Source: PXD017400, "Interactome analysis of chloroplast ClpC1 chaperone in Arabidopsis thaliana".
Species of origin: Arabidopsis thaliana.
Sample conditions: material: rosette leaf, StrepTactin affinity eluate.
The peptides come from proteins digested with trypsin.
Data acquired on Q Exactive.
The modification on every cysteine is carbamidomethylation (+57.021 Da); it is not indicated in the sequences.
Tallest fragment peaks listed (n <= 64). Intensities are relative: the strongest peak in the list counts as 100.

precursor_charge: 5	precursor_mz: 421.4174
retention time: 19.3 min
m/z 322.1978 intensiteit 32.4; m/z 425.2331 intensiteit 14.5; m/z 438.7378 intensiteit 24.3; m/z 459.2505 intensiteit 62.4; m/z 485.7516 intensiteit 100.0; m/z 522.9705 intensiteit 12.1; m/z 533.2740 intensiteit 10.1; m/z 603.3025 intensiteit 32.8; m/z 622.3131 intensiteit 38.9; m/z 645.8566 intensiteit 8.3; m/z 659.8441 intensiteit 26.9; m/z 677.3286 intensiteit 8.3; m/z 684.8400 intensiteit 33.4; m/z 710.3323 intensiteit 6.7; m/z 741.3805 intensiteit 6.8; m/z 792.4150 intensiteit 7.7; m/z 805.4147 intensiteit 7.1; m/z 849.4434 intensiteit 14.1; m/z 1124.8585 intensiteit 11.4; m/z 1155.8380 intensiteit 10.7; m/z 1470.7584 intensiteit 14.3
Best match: YLREDKPHGSAGGLYHFR
Match confidence: very likely
Competing matches: none close
Modified residues: none
Explained intensity: 37%
Backbone bonds with an ion: 7 of 17
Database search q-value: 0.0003
Measured neutral mass: 2102.051 Da
Residues the ladder does not order: Y1-D5, P7-A11, H16-R18
Labelled peaks:
y3 459.25
y4 622.31
y6 792.42
y7 849.44
b5 677.33
b6 805.41
b13^2 684.84
b14^2 741.38